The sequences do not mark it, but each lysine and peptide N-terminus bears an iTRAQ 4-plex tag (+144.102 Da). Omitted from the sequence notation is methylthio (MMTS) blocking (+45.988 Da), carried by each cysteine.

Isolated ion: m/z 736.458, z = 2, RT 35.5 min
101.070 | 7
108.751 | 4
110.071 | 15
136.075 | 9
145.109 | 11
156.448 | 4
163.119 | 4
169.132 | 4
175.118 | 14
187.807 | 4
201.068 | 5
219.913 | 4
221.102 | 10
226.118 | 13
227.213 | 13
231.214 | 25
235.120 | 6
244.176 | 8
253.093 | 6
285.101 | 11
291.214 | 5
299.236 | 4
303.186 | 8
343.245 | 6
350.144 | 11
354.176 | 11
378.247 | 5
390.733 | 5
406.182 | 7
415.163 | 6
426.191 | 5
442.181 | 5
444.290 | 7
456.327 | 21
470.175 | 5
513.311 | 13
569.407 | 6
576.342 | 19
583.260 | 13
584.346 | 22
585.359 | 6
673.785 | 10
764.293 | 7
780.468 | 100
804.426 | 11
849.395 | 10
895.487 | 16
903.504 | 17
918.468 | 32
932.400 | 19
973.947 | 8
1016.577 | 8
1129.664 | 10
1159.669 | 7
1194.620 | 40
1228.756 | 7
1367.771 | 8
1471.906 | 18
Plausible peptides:
- VVLIVNNPTSK | high, 99%
Matched intensity: 21%
Backbone bonds with an ion: 8 of 10
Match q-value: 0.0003
Neutral mass: 1470.901 Da
Fragment annotation:
* 291.214 = y1
* 378.247 = y2
* 576.342 = y4
* 804.426 = y6
* 903.504 = y7
* 1016.577 = y8
* 1129.664 = y9
* 244.176 = b1
* 343.245 = b2
* 456.327 = b3
* 569.407 = b4
* 1471.906 = precursor
* 145.109 = intact tag

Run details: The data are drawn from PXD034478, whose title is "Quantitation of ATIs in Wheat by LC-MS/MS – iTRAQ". The study's record names Triticum aestivum and Triticum turgidum subsp. durum. Amylase/trypsin inhibitors (ATIs) were silenced in common wheat (Bobwhite, by RNAi) and durum wheat (Svevo, by CRISPR-Cas9 editing), and controls and silenced lines were compared by several LC-MS/MS quantitation approaches. In this iTRAQ dataset each durum or common wheat repetition combined the control cultivar (two channels) and one silenced line (two channels) in a 4-plex, fractionated into 12 high-pH fractions. Conditions of this sample: material: wholemeal flour (grain); extract: total extractable protein (50% 1-propanol, Tris-HCl, DTT), tryptic peptides; itraq mix: control cultivar (114, 116) and ATI-silenced line (115, 117). The enzyme used for digestion was trypsin. Mass spectrometer used: Q Exactive HF.